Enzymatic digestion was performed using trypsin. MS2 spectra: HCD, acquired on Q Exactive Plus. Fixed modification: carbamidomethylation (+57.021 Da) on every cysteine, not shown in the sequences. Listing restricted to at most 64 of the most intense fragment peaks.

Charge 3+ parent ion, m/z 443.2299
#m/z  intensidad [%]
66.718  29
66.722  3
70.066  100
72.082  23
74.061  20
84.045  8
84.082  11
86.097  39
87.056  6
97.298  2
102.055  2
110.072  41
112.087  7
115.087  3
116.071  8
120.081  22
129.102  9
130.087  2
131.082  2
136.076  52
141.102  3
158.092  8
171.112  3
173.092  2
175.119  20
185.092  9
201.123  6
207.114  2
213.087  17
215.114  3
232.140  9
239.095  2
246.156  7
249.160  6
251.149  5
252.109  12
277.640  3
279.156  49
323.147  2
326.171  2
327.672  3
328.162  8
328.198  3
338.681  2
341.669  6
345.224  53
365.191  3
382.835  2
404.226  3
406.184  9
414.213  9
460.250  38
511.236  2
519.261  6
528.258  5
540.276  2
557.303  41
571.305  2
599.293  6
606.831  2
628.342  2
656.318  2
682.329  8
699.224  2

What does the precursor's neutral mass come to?
1326.668 Da, calculated as (m/z − 1.00728) × 3.

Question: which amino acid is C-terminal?
Arginine, i.e. R.

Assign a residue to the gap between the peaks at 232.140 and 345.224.
The gap amounts to 113.084; the matching residue is leucine or isoleucine (L/I) at residue mass 113.084.

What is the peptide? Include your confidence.
1) YIHNATAPDLGR, 0.99

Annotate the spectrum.
70.066 -> immonium P, 345.224 -> y3, 136.076 -> immonium Y, 279.156 -> y5 2+, 110.072 -> immonium H, 557.303 -> y5, 86.097 -> immonium L/I, 460.250 -> y4, 175.119 -> y1, 74.061 -> immonium T, 213.087 -> int(PD), 252.109 -> int(HN), 232.140 -> y2, 414.213 -> b3, 185.092 -> int(PD-CO), 682.329 -> b6-H2O, 158.092 -> y1-NH3, 112.087 -> immonium R-NH3, 87.056 -> immonium N, 341.669 -> b6-H2O 2+, 249.160 -> a2, 599.293 -> b5, 528.258 -> b4, 251.149 -> int(IH), 215.114 -> y2-NH3, 171.112 -> int(LG), 328.198 -> y3-NH3, 365.191 -> int(IHN), 628.342 -> y6, 326.171 -> int(PDL), 540.276 -> y5-NH3, 173.092 -> int(AT), 323.147 -> int(HNA)

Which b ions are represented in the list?
b3, b4 and b5.

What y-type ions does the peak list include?
y1, y2, y3, y4, y5 and y6.

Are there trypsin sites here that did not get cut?
None.

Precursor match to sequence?
From the calculated m/z, 443.2300, an error of -0.1 ppm follows.